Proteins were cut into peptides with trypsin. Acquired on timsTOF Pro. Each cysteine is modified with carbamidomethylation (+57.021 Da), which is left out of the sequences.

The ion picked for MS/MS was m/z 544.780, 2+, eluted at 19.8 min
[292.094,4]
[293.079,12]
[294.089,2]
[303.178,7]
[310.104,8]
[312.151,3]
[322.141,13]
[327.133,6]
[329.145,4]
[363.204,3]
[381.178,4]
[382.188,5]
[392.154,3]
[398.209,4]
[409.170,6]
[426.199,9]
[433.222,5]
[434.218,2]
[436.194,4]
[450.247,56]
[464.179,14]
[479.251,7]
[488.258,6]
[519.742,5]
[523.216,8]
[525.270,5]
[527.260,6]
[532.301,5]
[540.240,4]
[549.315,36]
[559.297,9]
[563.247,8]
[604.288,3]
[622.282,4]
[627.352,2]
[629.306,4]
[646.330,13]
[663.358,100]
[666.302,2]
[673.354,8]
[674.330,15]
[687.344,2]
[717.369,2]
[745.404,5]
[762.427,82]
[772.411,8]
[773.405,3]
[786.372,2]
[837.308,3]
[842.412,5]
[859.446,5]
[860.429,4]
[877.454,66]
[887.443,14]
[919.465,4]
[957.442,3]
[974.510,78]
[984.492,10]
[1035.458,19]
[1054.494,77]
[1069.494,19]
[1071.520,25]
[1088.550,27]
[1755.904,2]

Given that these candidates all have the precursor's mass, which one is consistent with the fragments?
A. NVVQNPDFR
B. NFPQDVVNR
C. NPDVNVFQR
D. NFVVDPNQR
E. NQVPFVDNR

Which one? C, NPDVNVFQR.

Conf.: 99%
Annotated peaks:
303.178  y2
310.104  b3-NH3
327.133  b3
329.145  int(DVN)
409.170  b4-NH3
426.199  b4
433.222  y3-NH3
450.247  y3
523.216  b5-NH3
525.270  int(PDVNV)
540.240  b5
549.315  y4
622.282  b6-NH3
646.330  y5-NH3
663.358  y5
745.404  y6-NH3
762.427  y6
786.372  b7
859.446  y7-H2O
860.429  y7-NH3
877.454  y7
974.510  y8
1088.550  p